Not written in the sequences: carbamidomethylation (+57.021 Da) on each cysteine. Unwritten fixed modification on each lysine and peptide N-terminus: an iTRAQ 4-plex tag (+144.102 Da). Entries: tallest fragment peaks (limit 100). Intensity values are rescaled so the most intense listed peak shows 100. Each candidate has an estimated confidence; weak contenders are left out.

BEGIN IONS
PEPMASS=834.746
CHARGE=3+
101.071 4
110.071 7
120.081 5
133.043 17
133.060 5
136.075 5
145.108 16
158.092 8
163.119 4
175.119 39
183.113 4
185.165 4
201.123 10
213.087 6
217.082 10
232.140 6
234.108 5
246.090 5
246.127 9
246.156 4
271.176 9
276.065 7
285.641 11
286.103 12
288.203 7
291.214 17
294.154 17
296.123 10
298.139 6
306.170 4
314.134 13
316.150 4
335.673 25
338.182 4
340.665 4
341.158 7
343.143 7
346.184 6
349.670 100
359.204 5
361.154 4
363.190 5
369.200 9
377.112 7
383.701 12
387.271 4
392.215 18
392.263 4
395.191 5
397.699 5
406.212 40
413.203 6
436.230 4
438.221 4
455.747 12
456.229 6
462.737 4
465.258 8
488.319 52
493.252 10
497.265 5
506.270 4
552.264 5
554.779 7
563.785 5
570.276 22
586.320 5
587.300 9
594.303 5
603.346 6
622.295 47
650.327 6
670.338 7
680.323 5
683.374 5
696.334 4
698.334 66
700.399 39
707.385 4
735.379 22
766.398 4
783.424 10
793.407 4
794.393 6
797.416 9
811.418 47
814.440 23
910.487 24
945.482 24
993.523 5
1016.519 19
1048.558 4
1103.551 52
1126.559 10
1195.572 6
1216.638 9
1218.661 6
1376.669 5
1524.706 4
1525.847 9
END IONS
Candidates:
* SHSNQLVTDCISAMNPDTVLR	firm, 99%
Modifications: only the fixed ones | Explained intensity: 73% | Cleavages seen: 20 of 20 | From protein: 3'(2'),5'-bisphosphate nucleotidase 1 (Bpnt1, Q9Z0S1) | Species: Mus musculus | Neutral mass: 2501.216 Da
Explained peaks:
m/z 101.071: Q immonium
m/z 110.071: H immonium
m/z 133.043: C(cam) immonium
m/z 145.108: cleaved tag
m/z 158.092: y1-NH3
m/z 175.119: y1
m/z 183.113: VT-H2O internal
m/z 201.123: VT internal
m/z 213.087: PD internal
m/z 217.082: TD internal
m/z 232.140: b1
m/z 246.090: MN internal
m/z 271.176: y2-NH3
m/z 276.065: DC internal
m/z 285.641: b4++
m/z 288.203: y2
m/z 296.123: PDT-H2O internal
m/z 298.139: VTD-H2O internal
m/z 314.134: PDT internal
m/z 316.150: VTD internal
m/z 340.665: b5-H2O++
m/z 341.158: b5-NH3++
m/z 343.143: MNP internal
m/z 349.670: b5++
m/z 361.154: CIS internal
m/z 369.200: b2
m/z 377.112: TDC internal
m/z 387.271: y3
m/z 397.699: b6-NH3++
m/z 406.212: b6++
m/z 413.203: PDTV internal
m/z 438.221: b3-H2O
m/z 455.747: b7++
m/z 456.229: b3
m/z 488.319: y4
m/z 497.265: b8-H2O++
m/z 506.270: b8++
m/z 552.264: b4-H2O
m/z 554.779: b9-H2O++
m/z 563.785: b9++
m/z 570.276: b4
m/z 586.320: y5-NH3
m/z 603.346: y5
m/z 670.338: a5
m/z 680.323: b5-H2O
m/z 683.374: y6-NH3
m/z 698.334: b5
m/z 700.399: y6
m/z 783.424: a6
m/z 793.407: b6-H2O
m/z 794.393: b6-NH3
m/z 797.416: y7-NH3
m/z 811.418: b6
m/z 814.440: y7
m/z 910.487: b7
m/z 945.482: y8
m/z 993.523: b8-H2O
m/z 1016.519: y9
m/z 1103.551: y10
m/z 1126.559: b9
m/z 1216.638: y11
m/z 1376.669: y12

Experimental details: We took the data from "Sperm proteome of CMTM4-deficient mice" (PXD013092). Organism of origin: Mus musculus. Experimental condition: material: sperm; itraq mix: Cmtm4 knockout and wild type. enzyme=trypsin. Measurements were performed with Q Exactive as the instrument.